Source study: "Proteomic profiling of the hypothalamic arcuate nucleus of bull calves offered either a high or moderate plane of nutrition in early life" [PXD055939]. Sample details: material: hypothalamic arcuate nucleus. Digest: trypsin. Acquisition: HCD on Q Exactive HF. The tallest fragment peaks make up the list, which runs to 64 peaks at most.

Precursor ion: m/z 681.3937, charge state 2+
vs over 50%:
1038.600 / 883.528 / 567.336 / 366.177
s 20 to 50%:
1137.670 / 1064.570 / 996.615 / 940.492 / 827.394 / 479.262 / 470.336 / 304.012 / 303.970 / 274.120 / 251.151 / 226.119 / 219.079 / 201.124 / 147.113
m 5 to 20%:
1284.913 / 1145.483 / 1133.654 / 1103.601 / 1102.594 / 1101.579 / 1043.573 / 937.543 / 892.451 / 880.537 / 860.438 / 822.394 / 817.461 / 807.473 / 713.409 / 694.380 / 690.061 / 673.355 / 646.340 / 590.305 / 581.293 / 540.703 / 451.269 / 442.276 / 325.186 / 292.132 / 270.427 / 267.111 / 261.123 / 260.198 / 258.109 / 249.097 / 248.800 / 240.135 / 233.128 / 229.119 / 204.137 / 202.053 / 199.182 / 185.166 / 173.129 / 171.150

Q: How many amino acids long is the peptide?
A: It has 12 residues.

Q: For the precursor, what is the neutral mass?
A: The expression (m/z − 1.00728) × 2 evaluates to 1360.773 Da.

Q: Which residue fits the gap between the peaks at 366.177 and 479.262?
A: That is a gap of 113.085, so it matches leucine or isoleucine (L/I) (residue mass 113.084).

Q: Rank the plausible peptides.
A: VEHLGLNEPLLK - almost certain

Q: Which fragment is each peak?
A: 147.113 is y1, 260.198 is y2, 470.336 is y4, 713.409 is y6, 883.528 is y8, 996.615 is y9, 1133.654 is y10, 567.336 is y10^2, 229.119 is b2, 366.177 is b3, 479.262 is b4, 325.186 is b6^2, 892.451 is b8, 1102.594 is b10, 201.124 is a2, 451.269 is a4, 249.097 is internal-EH-H2O, 251.151 is internal-HL, 267.111 is internal-EH, 1103.601 is b10 M+1

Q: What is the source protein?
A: Major histocompatibility complex, class II, DR alpha (BOLA-DRA, F6QPB9), residues 207 to 218; number of other genes with the same peptide: 1.

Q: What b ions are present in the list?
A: b2, b3, b4, b6, b8 and b10.